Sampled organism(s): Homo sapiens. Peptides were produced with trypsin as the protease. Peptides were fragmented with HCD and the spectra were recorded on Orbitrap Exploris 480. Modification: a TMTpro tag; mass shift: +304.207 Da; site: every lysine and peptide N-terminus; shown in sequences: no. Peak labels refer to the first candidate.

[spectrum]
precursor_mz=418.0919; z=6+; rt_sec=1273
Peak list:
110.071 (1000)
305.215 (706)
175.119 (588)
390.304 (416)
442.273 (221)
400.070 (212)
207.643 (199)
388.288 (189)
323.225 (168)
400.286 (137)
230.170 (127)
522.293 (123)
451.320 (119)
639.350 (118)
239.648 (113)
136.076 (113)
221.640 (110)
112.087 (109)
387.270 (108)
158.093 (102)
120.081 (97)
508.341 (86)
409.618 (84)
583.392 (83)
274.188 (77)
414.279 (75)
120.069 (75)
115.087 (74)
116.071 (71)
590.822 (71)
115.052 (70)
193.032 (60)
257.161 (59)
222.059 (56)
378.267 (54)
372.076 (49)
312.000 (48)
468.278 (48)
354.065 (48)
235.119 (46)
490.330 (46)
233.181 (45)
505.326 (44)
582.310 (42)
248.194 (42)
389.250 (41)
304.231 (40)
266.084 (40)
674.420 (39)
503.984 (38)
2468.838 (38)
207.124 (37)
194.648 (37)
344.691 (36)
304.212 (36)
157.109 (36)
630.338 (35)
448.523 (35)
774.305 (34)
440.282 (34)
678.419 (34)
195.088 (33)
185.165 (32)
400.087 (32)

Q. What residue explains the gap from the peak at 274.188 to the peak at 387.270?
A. gap=113.082; residue=leucine or isoleucine (L/I); residue mass=113.084

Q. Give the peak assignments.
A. Imm-H at 110.071; Imm-R-NH3 at 112.087; y1-H2O+ at 157.109; y1-NH3+ at 158.093; y1+ at 175.119; y2-NH3+ at 257.161; y2+ at 274.188; tag ion at 305.215; y3+ at 387.270; b3+++ at 409.618; y9++ at 522.293; y10-NH3++ at 582.310; y5+ at 583.392; y10++ at 590.822; y11-H2O++ at 630.338; y11++ at 639.350

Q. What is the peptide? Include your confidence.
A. KGKPHCSRNPVLVR
How sure: 99%
Close rivals: none in contention

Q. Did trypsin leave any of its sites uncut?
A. The count is 2, after K1 and R8.

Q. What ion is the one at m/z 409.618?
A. m/z 409.618 is due to b3+++, that is, the first 3 residues (KGK), charge 3+.

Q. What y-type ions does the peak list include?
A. y1, y2, y3, y5, y9, y10 and y11.

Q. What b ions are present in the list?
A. b3.